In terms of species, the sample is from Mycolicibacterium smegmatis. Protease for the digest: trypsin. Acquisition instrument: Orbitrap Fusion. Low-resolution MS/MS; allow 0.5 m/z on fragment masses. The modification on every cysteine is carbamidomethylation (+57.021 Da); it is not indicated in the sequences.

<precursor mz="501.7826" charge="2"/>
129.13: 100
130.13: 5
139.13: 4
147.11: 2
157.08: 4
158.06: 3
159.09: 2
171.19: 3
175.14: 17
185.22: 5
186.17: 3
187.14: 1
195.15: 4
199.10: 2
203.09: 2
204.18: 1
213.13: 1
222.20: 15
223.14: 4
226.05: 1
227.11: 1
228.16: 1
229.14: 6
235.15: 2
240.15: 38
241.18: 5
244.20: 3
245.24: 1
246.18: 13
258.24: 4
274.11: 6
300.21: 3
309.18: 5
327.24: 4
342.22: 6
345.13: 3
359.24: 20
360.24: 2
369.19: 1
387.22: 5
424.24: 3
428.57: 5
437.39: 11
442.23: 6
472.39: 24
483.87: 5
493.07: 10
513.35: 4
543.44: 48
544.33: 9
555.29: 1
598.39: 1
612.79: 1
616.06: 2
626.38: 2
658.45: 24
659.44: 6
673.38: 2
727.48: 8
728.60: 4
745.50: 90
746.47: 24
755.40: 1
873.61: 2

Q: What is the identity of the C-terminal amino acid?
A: R = arginine.

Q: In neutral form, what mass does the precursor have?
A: 1001.551 Da, from (m/z − 1.00728) × 2.

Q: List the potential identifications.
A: EKSDALLAR (secure, 99%)

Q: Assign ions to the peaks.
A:
175.14 y1
246.18 y2
359.24 y3
472.39 y4
543.44 y5
658.45 y6
745.50 y7
437.39 y8++
258.24 b2
345.13 b3
157.08 y1-H2O
229.14 y2-NH3
342.22 y3-NH3
727.48 y7-H2O
240.15 b2-H2O
327.24 b3-H2O
442.23 b4-H2O
513.35 b5-H2O
626.38 b6-H2O
493.07 prec-H2O++
360.24 y3 13C
544.33 y5 13C
659.44 y6 13C
728.60 y7-H2O 13C
746.47 y7 13C

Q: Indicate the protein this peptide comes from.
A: 3-hydroxyacyl-CoA dehydrogenase (MSMEG_5720, A0R465), residues 384 to 392.